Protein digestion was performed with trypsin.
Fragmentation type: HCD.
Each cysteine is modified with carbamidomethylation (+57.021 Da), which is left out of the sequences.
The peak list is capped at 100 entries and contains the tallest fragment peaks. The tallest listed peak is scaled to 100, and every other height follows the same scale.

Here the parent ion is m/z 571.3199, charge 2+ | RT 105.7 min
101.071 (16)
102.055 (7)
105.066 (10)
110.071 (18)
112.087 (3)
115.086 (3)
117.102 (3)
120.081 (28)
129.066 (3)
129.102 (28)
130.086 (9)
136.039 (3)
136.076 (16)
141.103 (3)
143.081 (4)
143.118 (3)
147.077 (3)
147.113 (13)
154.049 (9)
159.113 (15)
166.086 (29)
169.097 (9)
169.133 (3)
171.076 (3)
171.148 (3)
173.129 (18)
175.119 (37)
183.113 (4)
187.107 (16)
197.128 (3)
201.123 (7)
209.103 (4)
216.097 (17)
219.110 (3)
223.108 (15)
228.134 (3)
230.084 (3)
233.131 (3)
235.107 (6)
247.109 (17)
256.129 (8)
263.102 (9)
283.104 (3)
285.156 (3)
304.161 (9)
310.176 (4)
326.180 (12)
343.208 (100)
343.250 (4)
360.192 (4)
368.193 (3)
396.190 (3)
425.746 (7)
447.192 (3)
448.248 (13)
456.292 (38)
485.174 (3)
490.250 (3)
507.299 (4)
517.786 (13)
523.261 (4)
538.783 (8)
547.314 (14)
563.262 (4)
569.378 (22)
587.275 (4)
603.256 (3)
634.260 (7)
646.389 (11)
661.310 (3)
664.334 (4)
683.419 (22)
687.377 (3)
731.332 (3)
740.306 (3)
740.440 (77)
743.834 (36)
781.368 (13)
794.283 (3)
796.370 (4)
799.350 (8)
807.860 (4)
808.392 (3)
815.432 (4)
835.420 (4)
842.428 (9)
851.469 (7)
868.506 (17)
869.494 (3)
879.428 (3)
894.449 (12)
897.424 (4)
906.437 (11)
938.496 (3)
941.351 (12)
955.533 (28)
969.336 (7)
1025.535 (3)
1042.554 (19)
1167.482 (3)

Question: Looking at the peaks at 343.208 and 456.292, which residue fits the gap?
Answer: The residue mass of leucine or isoleucine (L/I) is 113.084, which matches the gap of 113.084.

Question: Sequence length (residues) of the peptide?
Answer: Residue count: 11.

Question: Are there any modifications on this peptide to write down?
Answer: None to report.

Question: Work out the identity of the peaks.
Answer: 101.071 immonium Q; 112.087 immonium R-NH3; 159.113 a2+; 169.097 b2-H2O+; 175.119 y1+; 187.107 b2+; 216.097 SQ internal; 228.134 NL internal; 256.129 b3-H2O+; 285.156 GNL internal; 326.180 y3-NH3+; 343.208 y3+; 456.292 y4+; 569.378 y5+; 683.419 y6+; 740.440 y7+; 851.469 y8-NH3+; 868.506 y8+; 938.496 y9-NH3+; 955.533 y9+; 1025.535 y10-NH3+; 1042.554 y10+

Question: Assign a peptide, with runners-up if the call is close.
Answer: VSSQGNLIPAR
Confidence in the match: confident, 99%

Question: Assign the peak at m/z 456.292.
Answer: m/z 456.292 is labelled y4+, which refers to the last 4 residues (IPAR), charge 1+.

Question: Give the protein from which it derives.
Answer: Disintegrin and metalloproteinase domain-containing protein 9 (ADAM9, Q13443), residues 797 to 807.